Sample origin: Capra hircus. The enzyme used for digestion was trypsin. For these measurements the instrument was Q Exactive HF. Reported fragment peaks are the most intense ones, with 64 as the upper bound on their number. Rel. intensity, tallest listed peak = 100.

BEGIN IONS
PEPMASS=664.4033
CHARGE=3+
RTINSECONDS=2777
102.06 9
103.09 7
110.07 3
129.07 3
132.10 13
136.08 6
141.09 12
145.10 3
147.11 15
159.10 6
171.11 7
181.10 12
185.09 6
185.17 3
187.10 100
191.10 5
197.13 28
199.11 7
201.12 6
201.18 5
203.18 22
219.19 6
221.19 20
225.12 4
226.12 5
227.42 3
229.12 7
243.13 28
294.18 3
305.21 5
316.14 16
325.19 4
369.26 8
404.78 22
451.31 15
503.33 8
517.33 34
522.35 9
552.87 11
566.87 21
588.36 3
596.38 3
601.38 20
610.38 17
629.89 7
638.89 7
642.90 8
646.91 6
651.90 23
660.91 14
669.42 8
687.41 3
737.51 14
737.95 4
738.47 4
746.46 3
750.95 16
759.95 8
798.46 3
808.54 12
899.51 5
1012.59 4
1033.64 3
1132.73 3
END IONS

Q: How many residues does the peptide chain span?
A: 13 residues long.

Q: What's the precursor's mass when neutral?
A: Neutral mass: 1990.188 Da; formula: (m/z − 1.00728) × 3.

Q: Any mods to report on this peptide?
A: Yes, it bears an iTRAQ 8-plex tag on the N-terminus and an iTRAQ 8-plex tag on K1.

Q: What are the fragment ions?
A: y1 at 132.10, b1 at 737.51, b1^2 at 369.26, b2 at 808.54, b2^2 at 404.78, b4 at 1033.64, b4^2 at 517.33, b5 at 1132.73, b5^2 at 566.87, b6^2 at 610.38, b7^2 at 660.91, b9^2 at 759.95, y2-18 at 243.13, b6-18^2 at 601.38, b7-18^2 at 651.90, b9-18^2 at 750.95, internal PQV at 325.19, immonium E at 102.06, intact tag at 305.21

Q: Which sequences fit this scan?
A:
  (+304.21)-K(+304.21)APQVSTPTLVEI | high, 99%

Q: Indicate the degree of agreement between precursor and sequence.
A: Theoretical m/z = 664.4047, thus error = -2.2 ppm.

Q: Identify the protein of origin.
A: Albumin (Fragments) (ALB, P85295), residues 56 to 68; the same sequence is also encoded elsewhere (other genes: 2).

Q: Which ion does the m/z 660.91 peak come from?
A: Ion b7^2 is the peak at m/z 660.91: the first 7 residues (KAPQVST), charge 2+.

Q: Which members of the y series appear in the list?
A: y1.